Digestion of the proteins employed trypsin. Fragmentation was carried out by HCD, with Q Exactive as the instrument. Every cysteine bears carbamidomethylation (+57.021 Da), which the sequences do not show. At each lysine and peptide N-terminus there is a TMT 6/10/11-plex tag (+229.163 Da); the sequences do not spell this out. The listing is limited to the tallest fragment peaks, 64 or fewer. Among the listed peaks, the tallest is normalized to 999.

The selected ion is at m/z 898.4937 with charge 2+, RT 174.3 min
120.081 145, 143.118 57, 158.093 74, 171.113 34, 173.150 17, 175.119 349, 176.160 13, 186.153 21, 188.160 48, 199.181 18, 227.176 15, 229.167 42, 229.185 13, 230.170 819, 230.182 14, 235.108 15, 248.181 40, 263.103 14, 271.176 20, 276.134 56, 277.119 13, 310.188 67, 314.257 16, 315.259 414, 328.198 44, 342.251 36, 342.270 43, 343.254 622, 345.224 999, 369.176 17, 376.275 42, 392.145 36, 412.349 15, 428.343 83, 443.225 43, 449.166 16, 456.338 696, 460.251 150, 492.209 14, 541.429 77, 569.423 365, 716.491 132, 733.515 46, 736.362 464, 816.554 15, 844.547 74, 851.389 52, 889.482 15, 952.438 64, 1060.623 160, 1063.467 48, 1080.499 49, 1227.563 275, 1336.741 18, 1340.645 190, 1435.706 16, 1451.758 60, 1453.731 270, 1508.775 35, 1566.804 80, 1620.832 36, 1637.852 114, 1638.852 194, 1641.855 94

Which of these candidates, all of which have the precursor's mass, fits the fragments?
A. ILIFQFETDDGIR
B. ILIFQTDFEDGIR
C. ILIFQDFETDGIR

Best fit: B
Totals of matched b and y ions: 16 for A, 19 for B and 16 for C.

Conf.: 0.99
Fragment assignments:
ion	m/z
Imm-F	120.08
internal GI-CO	143.12
y_1-NH3	158.09
internal GI	171.11
y_1	175.12
internal LI-CO	199.18
internal LI	227.18
intact tag	230.17
internal DF-CO	235.11
internal DF	263.10
y_2-NH3	271.18
internal FQ	276.13
internal FE	277.12
a_1	315.26
y_3-NH3	328.20
b_1	343.25
y_3	345.22
internal DFE	392.15
a_2	428.34
y_4-NH3	443.23
internal FEDG	449.17
b_2	456.34
y_4	460.25
internal FQTD	492.21
a_3	541.43
b_3	569.42
b_4	716.49
y_6	736.36
a_5	816.55
b_5	844.55
y_7	851.39
p-H2O^2+	889.48
y_8	952.44
b_7	1060.62
y_9-NH3	1063.47
y_9	1080.50
y_10	1227.56
b_9	1336.74
y_11	1340.65
b_10	1451.76
y_12	1453.73
b_11	1508.78